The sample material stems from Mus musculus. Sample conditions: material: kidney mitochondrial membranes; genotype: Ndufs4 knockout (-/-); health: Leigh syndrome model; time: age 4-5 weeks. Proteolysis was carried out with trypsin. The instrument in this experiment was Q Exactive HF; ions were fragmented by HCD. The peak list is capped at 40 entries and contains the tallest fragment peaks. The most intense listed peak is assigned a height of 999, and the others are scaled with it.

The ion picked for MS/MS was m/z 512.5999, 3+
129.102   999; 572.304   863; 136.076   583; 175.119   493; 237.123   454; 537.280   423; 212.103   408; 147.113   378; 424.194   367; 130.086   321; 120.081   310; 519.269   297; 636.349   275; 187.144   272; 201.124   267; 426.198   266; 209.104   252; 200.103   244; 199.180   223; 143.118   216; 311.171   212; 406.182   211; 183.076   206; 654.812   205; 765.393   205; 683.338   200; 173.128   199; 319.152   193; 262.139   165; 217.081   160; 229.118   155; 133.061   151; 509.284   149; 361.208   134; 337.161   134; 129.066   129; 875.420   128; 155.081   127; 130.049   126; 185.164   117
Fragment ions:
y1-H2O	129.102
y5	572.304
b5	537.280
y1	147.113
b4	424.194
y1-NH3	130.086
b5-H2O	519.269
b6	636.349
int EAQP	426.198
b2	209.104
int PNV	311.171
b4-H2O	406.182
b7	765.393
y6-NH3	683.338
b3-H2O	319.152
y2	262.139
a5	509.284
y3	361.208
b3	337.161
Top candidate: HAQSLVEAQPNVDK
ID confidence: 99%
PTMs: none
Calculated mass: 1534.7740 Da
Precursor error: +2.5 ppm
Share of listed intensity explained: 54%
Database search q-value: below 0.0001
Source protein: 2-oxoglutarate dehydrogenase complex component E1 (Ogdh, Q60597)
Location: 109-122
Species: Mus musculus
Measured neutral mass: 1534.778 Da